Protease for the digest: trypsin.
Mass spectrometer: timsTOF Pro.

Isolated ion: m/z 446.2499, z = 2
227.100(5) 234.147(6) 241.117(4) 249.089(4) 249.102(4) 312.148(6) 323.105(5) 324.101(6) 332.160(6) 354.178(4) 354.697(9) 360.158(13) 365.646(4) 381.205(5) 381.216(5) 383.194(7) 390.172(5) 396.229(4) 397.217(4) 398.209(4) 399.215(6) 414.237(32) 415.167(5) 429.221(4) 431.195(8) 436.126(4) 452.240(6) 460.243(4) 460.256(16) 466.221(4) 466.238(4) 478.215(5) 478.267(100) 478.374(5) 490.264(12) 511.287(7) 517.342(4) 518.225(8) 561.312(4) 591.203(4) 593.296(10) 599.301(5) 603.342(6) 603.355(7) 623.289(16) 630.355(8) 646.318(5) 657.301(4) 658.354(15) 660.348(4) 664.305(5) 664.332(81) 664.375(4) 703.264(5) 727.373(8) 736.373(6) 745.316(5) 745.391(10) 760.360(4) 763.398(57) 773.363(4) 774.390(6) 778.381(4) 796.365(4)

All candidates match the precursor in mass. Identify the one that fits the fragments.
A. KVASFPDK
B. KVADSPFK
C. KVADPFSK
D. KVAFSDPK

Option: C; peptide: KVADPFSK. Matched b and y ion counts: 5 for A, 6 for B, 10 for C and 4 for D.

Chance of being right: 0.99
Interpreted peaks: 234.147 (y2+); 332.160 (int PFS); 360.158 (int DPF); 381.216 (y3+); 383.194 (int VADP); 396.229 (b4-H2O+); 414.237 (b4+); 431.195 (int ADPF); 460.256 (y4-H2O+); 478.267 (y4+); 511.287 (b5+); 593.296 (y5+); 646.318 (y6-H2O+); 658.354 (b6+); 664.332 (y6+); 727.373 (b7-H2O+); 745.391 (b7+); 763.398 (y7+)